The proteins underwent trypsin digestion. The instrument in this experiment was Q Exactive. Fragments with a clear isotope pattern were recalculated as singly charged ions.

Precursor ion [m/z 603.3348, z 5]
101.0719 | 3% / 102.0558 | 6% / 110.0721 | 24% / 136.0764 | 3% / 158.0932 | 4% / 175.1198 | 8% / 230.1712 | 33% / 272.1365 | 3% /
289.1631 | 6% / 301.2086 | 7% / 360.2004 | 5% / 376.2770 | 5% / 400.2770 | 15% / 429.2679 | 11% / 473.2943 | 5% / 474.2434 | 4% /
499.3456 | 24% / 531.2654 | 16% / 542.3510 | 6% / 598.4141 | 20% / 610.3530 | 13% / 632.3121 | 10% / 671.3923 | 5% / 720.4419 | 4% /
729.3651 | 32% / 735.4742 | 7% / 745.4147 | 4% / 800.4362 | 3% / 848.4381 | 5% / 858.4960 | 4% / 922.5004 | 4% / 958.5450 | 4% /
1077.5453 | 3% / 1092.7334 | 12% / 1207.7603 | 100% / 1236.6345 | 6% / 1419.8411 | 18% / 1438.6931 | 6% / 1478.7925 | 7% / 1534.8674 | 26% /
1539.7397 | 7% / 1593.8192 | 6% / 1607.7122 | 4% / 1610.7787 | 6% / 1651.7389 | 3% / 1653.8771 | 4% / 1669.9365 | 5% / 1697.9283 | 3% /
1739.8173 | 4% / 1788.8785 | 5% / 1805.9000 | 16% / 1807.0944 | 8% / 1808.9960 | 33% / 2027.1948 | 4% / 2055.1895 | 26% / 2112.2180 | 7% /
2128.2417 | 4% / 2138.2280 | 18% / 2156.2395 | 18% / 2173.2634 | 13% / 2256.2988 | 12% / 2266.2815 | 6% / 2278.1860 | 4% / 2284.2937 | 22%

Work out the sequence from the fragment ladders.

From precursor m/z 603.3348 and charge 5+, the neutral mass comes to 3011.638 Da.

y series, C-terminal residue first, counted from water plus a proton (19.018):
y1 175.1198: +156.1020 = R
y 289.1631: +114.0433 = a mass that would fit N, or G + G
y 360.2004: +71.0373 = A
y 474.2434: +114.0430 = N
y 531.2654: +57.0220 = G
y 632.3121: +101.0467 = T
y 729.3651: +97.0530 = P
y 1478.7925: +749.4274 = a gap of unknown composition
y 1593.8192: +115.0267 = D
y 1805.9000: +212.0808 = a gap, perhaps D + P
y 2278.1860: +472.2860 = a gap, perhaps D + K(+229.16)
Subtract the last y ion from the whole peptide (MH+): 734.46 = a gap of unknown composition

b ions in order from the N-terminus, measured from a proton (1.007):
b1 301.2086: +300.2013 = A with the terminal +229.16
b2 400.2770: +99.0684 = V
b3 499.3456: +99.0686 = V
b4 598.4141: +99.0685 = V
b5 735.4742: +137.0601 = H
b6 1092.7334: +357.2592 = K(+229.16)
b7 1207.7603: +115.0269 = D
b9 1419.8411: +212.0808 = a gap, perhaps D + P
b10 1534.8674: +115.0263 = D
b11 1697.9283: +163.0609 = Y
b12 2055.1895: +357.2612 = K(+229.16)
b13 2156.2395: +101.0500 = T
b14 2284.2937: +128.0542 = Q

Result: [TMT6plex]-AVVVHK[TMT6plex]D{212.0808}DYK[TMT6plex]TQPTGNA{114.0433}R, incomplete where a mass is shown.

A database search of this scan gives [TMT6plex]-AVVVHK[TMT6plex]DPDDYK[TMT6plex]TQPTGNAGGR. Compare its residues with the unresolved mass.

PD weighs 212.080, for the gap of 212.0808.
GG weighs 114.043, for the gap of 114.0433.
The peptide's calculated mass is 3011.640 Da.

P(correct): 99%
Fragment ions: y1 +R (175.12) | y3 +GG (289.16) | y4 +A (360.20) | y5 +N (474.24) | y6 +G (531.27) | y7 +T (632.31) | y8 +P (729.37) | y12 (1478.79) | y13 +D (1593.82) | y15 +PD (1805.90) | y17 +K[TMT6plex]D (2278.19) | b1 +[TMT6plex]-A (301.21) | b2 +V (400.28) | b3 +V (499.35) | b4 +V (598.41) | b5 +H (735.47) | b6 +K[TMT6plex] (1092.73) | b7 +D (1207.76) | b9 +PD (1419.84) | b10 +D (1534.87) | b11 +Y (1697.93) | b12 +K[TMT6plex] (2055.19) | b13 +T (2156.24) | b14 +Q (2284.29) | y1-NH3 (158.09) | y3-NH3 (272.14) | y15-NH3 (1788.88) | b13-H2O (2138.23) | b14-H2O (2266.28) | a11 (1669.94) | a12 (2027.19) | a13 (2128.24) | a14 (2256.30) | int. K[TMT6plex]D (473.29) | int. HK[TMT6plex]D (610.35) | int. PDDYK[TMT6plex] (848.44) | imm. Q (101.07) | imm. H (110.07) | imm. Y (136.08) | cleaved tag (230.17)